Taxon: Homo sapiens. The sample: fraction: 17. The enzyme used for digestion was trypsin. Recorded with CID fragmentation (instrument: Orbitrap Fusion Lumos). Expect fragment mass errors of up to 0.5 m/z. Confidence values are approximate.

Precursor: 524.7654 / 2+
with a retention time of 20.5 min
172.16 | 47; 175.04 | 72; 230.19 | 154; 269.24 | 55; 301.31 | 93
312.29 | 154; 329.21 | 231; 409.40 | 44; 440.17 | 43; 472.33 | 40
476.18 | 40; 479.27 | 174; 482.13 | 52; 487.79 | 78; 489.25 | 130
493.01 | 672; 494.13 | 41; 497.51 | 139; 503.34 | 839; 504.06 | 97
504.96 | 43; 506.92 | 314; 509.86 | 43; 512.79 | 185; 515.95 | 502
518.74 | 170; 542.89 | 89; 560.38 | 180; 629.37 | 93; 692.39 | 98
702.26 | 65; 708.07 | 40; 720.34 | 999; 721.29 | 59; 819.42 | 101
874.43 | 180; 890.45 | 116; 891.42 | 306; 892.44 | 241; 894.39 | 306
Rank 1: [TMT6plex]-VC[Carbamidomethyl]AC[Carbamidomethyl]PGR
Match confidence: 95%
Next best: none found
Elemental formula: C39[13C]4H74N13[15N]O12S2; Precursor mass error: +0.6 ppm; Cleavages seen: 2 of 6; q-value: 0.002; Source protein: Cellular tumor antigen p53 (TP53, P04637); Position in protein: 274-280; Organism: Homo sapiens; Order not fixed by the main ion series: C2-G6
Peak assignments: 175.04 -> y1 | 301.31 -> a1 | 329.21 -> y3 or b1 | 489.25 -> y4 or b2 | 515.95 -> precursor-H2O(2+) | 560.38 -> b3 or y5 | 692.39 -> a4 | 720.34 -> y6 | 721.29 -> y6 M+1 | 874.43 -> b6